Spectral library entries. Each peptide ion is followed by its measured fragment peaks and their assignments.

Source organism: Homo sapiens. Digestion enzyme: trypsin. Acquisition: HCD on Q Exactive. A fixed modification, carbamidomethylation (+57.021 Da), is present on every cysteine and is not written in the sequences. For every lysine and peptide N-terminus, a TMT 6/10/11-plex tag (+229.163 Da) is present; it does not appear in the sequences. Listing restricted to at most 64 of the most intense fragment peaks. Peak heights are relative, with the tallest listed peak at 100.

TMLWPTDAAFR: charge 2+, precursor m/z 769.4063
1383.69 Th, 21
1380.68 Th, 21
1379.68 Th, 8
1308.64 Th, 8
1207.60 Th, 13 "y10"
1076.56 Th, 13 "y9"
1074.55 Th, 12 "b7"
963.47 Th, 19 "y8"
916.50 Th, 5
903.58 Th, 5
832.53 Th, 8
795.45 Th, 6
777.39 Th, 35 "y7"
761.42 Th, 41 "b4"
760.36 Th, 7 "y7-NH3"
747.40 Th, 5
746.43 Th, 6
736.44 Th, 11
733.43 Th, 14 "a4"
717.43 Th, 5
648.40 Th, 13
633.33 Th, 5
632.39 Th, 9
602.38 Th, 6
575.34 Th, 55 "b3"
547.35 Th, 19 "a3"
536.31 Th, 6
511.34 Th, 11
504.33 Th, 7
473.33 Th, 11
464.26 Th, 74 "y4"
462.26 Th, 41 "b2"
456.21 Th, 7 "int PTDAA"
452.28 Th, 17
434.26 Th, 8 "a2"
416.77 Th, 13
393.23 Th, 5 "y3"
385.17 Th, 7 "int PTDA"
381.25 Th, 10
376.28 Th, 33
331.22 Th, 29 "b1"
329.24 Th, 6
324.71 Th, 11
314.14 Th, 14 "int PTD"
305.16 Th, 13 "y2-NH3"
303.22 Th, 13 "a1"
296.12 Th, 6 "int PTD-H2O"
287.19 Th, 7
263.14 Th, 12
248.18 Th, 30
230.17 Th, 100 "cleaved tag"
190.10 Th, 5
188.16 Th, 10
186.15 Th, 6
175.16 Th, 7
175.12 Th, 36 "y1"
173.15 Th, 8
159.09 Th, 19 "immonium W"
158.09 Th, 9 "y1-NH3"
136.08 Th, 20
120.08 Th, 38 "immonium F"
115.09 Th, 4
112.09 Th, 5 "immonium R-NH3"
110.07 Th, 34
Probability: 0.99

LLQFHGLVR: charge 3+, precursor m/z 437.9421
742.01 Th, 1
731.46 Th, 5 "b4"
728.42 Th, 5 "y6"
720.44 Th, 1
717.45 Th, 2
716.45 Th, 2
703.47 Th, 5 "a4"
686.44 Th, 2
668.38 Th, 2
648.05 Th, 1
640.42 Th, 6
612.43 Th, 1
587.37 Th, 1
584.40 Th, 26 "b3"
581.35 Th, 12 "y5"
564.32 Th, 1 "y5-NH3"
556.40 Th, 5 "a3"
531.32 Th, 11
489.36 Th, 2
475.34 Th, 5
473.37 Th, 8
464.77 Th, 2
456.34 Th, 28 "b2"
455.83 Th, 2
447.32 Th, 7
444.29 Th, 35 "y4"
442.33 Th, 2
441.83 Th, 1
428.34 Th, 1 "a2"
426.29 Th, 1
408.23 Th, 5
407.24 Th, 1 "int HGLV"
400.28 Th, 10
399.29 Th, 2
387.27 Th, 1 "y3"
376.28 Th, 20
372.28 Th, 2
343.25 Th, 34 "b1"
334.69 Th, 4
320.69 Th, 2
315.26 Th, 11 "a1"
308.17 Th, 2 "int HGL"
301.21 Th, 5
291.18 Th, 6 "y5(2+)"
290.16 Th, 2
285.13 Th, 2 "int FH"
274.19 Th, 2 "y2"
257.16 Th, 4 "y2-NH3"
248.18 Th, 6
233.16 Th, 2
230.17 Th, 29 "cleaved tag"
195.09 Th, 2 "int HG"
175.12 Th, 19 "y1"
173.13 Th, 1
171.11 Th, 2 "int GL"
158.09 Th, 7 "y1-NH3"
143.12 Th, 2 "int GL-CO"
142.10 Th, 2
120.08 Th, 44 "immonium F"
116.07 Th, 2
115.09 Th, 2
110.07 Th, 100 "immonium H"
104.05 Th, 2
101.07 Th, 5 "immonium Q"
Probability: 0.99

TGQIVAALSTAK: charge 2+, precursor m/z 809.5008
1462.87 Th, 12
1461.86 Th, 9
1460.85 Th, 6
989.63 Th, 9 "y8"
983.61 Th, 7 "b8"
890.56 Th, 11 "y7"
884.47 Th, 6
870.52 Th, 14 "b7"
827.45 Th, 5
819.52 Th, 9 "y6"
802.36 Th, 4
799.49 Th, 20 "b6"
783.44 Th, 8
756.49 Th, 9
748.48 Th, 8 "y5"
728.46 Th, 15 "b5"
715.47 Th, 5
696.40 Th, 8
635.40 Th, 10 "y4"
631.33 Th, 23
629.39 Th, 15 "b4"
611.36 Th, 7
601.40 Th, 7
574.30 Th, 5
548.37 Th, 5 "y3"
535.25 Th, 8
530.36 Th, 5 "y3-H2O"
516.30 Th, 22 "b3"
503.27 Th, 15
488.31 Th, 7 "a3"
473.33 Th, 25
472.27 Th, 4
447.32 Th, 8 "y2"
433.30 Th, 4
400.28 Th, 5
392.23 Th, 8
388.24 Th, 7 "b2"
376.28 Th, 35 "y1"
345.20 Th, 4
343.26 Th, 5
331.22 Th, 9 "b1"
329.24 Th, 9
315.26 Th, 4
303.22 Th, 4 "a1"
301.25 Th, 6
289.16 Th, 10
287.19 Th, 8
268.13 Th, 8
248.18 Th, 55
230.17 Th, 100 "cleaved tag"
188.16 Th, 9
186.15 Th, 4
176.16 Th, 6
175.16 Th, 5
175.12 Th, 11
173.15 Th, 8
171.08 Th, 5
159.09 Th, 9
155.08 Th, 6
138.06 Th, 6
136.08 Th, 11
120.08 Th, 33
115.09 Th, 4
110.07 Th, 32
Probability: 0.99

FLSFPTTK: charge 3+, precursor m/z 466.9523
724.42 Th, 10 "b4"
706.41 Th, 7 "b4-H2O"
696.43 Th, 17 "a4"
678.42 Th, 4
675.43 Th, 14 "y4"
657.41 Th, 6 "y4-H2O"
654.48 Th, 6
644.34 Th, 2
588.36 Th, 34
578.37 Th, 54 "y3"
577.36 Th, 73 "b3"
576.36 Th, 4
565.82 Th, 2
559.34 Th, 35 "b3-H2O"
558.34 Th, 2
555.41 Th, 13
549.36 Th, 13 "a3"
547.34 Th, 4
544.33 Th, 2
542.35 Th, 8
534.35 Th, 2
533.36 Th, 4
516.34 Th, 1
513.36 Th, 3
506.29 Th, 2
490.32 Th, 44 "b2"
477.32 Th, 43 "y2"
476.32 Th, 2
463.32 Th, 2
462.33 Th, 8 "a2"
459.31 Th, 4 "y2-H2O"
457.29 Th, 3
456.34 Th, 10
433.30 Th, 2
405.87 Th, 2
377.24 Th, 42 "b1"
376.28 Th, 32 "y1"
363.20 Th, 1
349.24 Th, 13 "a1"
343.25 Th, 8
338.22 Th, 3 "y4(2+)"
315.26 Th, 3
301.21 Th, 1
271.68 Th, 3
248.18 Th, 10
230.17 Th, 53 "cleaved tag"
229.17 Th, 2
199.11 Th, 3 "int PT"
188.16 Th, 3
186.15 Th, 3
185.09 Th, 3
181.10 Th, 3 "int PT-H2O"
176.16 Th, 2
175.16 Th, 2
175.12 Th, 4
173.15 Th, 3
171.11 Th, 10 "int PT-CO"
158.09 Th, 1
153.10 Th, 2
136.08 Th, 10
120.08 Th, 100 "immonium F"
115.09 Th, 12
110.07 Th, 10
103.05 Th, 7
Probability: 0.99

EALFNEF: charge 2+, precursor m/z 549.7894
804.45 Th, 13 "b5"
690.40 Th, 24 "b4"
638.37 Th, 7
590.28 Th, 3
543.34 Th, 54 "b3"
523.34 Th, 16
515.34 Th, 6 "a3"
489.36 Th, 5
488.26 Th, 5
468.67 Th, 3
430.25 Th, 51 "b2"
402.26 Th, 3 "a2"
376.28 Th, 28
359.21 Th, 18 "b1"
277.12 Th, 5 "y2-H2O"
239.10 Th, 3
231.11 Th, 4
230.17 Th, 21 "cleaved tag"
229.12 Th, 3
208.10 Th, 17
166.09 Th, 11 "y1"
159.09 Th, 3
136.08 Th, 5
120.08 Th, 100 "immonium F"
103.05 Th, 5
102.06 Th, 14 "immonium E"
Probability: 0.99